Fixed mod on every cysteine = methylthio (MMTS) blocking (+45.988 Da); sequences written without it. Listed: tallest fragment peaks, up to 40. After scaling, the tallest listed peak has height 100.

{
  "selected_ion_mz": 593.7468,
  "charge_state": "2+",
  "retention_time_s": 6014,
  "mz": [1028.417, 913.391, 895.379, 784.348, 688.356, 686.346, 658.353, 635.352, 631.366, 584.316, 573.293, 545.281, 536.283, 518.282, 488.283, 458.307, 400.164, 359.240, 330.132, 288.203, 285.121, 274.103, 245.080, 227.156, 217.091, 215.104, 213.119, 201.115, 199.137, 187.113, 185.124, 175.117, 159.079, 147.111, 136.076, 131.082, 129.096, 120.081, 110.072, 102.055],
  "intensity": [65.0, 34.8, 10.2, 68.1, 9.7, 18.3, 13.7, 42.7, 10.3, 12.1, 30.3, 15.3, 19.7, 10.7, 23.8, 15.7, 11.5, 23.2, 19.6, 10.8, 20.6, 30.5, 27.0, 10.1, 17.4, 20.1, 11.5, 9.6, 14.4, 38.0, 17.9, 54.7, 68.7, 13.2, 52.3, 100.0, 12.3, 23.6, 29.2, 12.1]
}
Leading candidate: SADECFEALR - 99%
Mods: only the fixed ones; Chemical formula: C48H75N13O18S2; Precursor mass error: -0.3 ppm; Bonds covered: 8 of 9; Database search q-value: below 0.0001; Protein: Elongin-B (ELOB, A0A8V0XCN3); Location: 98-107; Species: Gallus gallus; Precursor neutral mass: 1185.479 Da; Residues the ladder does not order: S1-A2
Labelled peaks: 175.117 is y1, 288.203 is y2, 359.240 is y3, 488.283 is y4, 635.352 is y5, 784.348 is y6, 913.391 is y7, 1028.417 is y8, 159.079 is b2, 274.103 is b3, 895.379 is y7-H2O, 131.082 is a2, 102.055 is Imm-E, 120.081 is Imm-F

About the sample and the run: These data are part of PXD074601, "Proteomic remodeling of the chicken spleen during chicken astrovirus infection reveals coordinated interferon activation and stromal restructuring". Derived from Gallus gallus. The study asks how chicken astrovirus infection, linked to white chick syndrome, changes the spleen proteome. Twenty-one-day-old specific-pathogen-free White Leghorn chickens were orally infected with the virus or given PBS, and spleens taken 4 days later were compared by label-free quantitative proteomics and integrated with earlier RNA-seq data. Cleavage enzyme: trypsin. The instrument in this experiment was Q Exactive.